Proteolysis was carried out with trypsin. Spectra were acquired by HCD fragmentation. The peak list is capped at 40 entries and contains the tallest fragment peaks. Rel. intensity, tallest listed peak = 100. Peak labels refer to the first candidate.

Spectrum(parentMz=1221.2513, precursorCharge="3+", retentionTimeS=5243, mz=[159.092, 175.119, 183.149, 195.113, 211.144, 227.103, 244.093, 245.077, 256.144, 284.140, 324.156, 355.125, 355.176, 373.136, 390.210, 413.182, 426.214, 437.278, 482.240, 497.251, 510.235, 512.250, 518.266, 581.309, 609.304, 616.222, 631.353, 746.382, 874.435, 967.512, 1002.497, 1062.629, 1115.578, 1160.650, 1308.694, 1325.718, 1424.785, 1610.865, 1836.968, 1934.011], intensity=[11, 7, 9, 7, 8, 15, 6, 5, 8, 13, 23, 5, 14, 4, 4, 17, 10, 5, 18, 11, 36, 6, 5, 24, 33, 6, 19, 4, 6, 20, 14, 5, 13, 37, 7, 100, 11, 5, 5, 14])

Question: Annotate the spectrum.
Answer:
175.119: y1 +R
390.210: y3 +SQ
518.266: y4 +Q
631.353: y5 +I
746.382: y6 +D
874.435: y7 +Q
1002.497: y8 +Q
1115.578: y9 +I
1325.718: y11 +PI
1424.785: y12 +V
1610.865: y13 +W
1836.968: y15 +PE
1934.011: y16 +P
967.512: y16²⁺
245.077: b2 +DE
373.136: b3 +Q
616.222: b6 +DGA
1308.694: y11-NH3
355.125: b3-H2O
183.149: int. PI-CO
195.113: int. PP
211.144: int. PI
227.103: int. EP
244.093: int. QD
256.144: int. PW-CO
284.140: int. PW
324.156: int. PPE
355.176: int. PWA
413.182: int. EPW
426.214: int. PWAA
497.251: int. PWAAA
510.235: int. PPEW
512.250: int. PEWV
609.304: int. PPEWV
159.092: Imm-W

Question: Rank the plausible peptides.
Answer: DEQDGASAETEPWAAAVPPEWVPIIQQDIQSQR
P(correct): 0.99

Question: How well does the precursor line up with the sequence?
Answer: With a calculated m/z of 1221.2517, the error comes to -0.3 ppm.